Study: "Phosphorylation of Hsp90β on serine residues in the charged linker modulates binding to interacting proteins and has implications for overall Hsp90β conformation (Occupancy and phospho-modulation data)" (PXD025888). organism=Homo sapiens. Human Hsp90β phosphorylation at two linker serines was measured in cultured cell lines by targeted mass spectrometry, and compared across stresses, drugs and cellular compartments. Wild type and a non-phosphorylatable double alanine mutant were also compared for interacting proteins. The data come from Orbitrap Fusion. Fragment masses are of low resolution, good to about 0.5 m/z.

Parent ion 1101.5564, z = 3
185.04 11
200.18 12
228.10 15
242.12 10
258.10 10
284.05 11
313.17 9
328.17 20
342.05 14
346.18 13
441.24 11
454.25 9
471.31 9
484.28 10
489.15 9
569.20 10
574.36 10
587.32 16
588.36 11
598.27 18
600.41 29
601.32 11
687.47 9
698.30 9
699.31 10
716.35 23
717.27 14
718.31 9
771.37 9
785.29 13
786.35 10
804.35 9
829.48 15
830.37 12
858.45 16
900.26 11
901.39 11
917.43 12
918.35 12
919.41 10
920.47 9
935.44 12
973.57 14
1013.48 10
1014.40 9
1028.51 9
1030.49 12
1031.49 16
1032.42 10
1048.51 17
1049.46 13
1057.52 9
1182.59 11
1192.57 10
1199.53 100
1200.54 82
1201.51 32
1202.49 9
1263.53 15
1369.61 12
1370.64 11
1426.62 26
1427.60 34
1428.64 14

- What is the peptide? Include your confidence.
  {"NLNEDTTFLPFTLQELGGLPEDFLNSLEK(+8.01)": "very high, 99%"}

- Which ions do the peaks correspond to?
  284.05: y2, 484.28: y4, 598.27: y5, 858.45: y7, 973.57: y8, 1199.53: y10, 600.41: y10++, 1369.61: y12, 1426.62: y13, 228.10: b2, 342.05: b3, 471.31: b4, 935.44: b8, 1048.51: b9, 569.20: b5-NH3, 917.43: b8-H2O, 918.35: b8-NH3, 1030.49: b9-H2O, 200.18: a2, 1049.46: b9 13C, 1200.54: y10 13C, 1370.64: y12 13C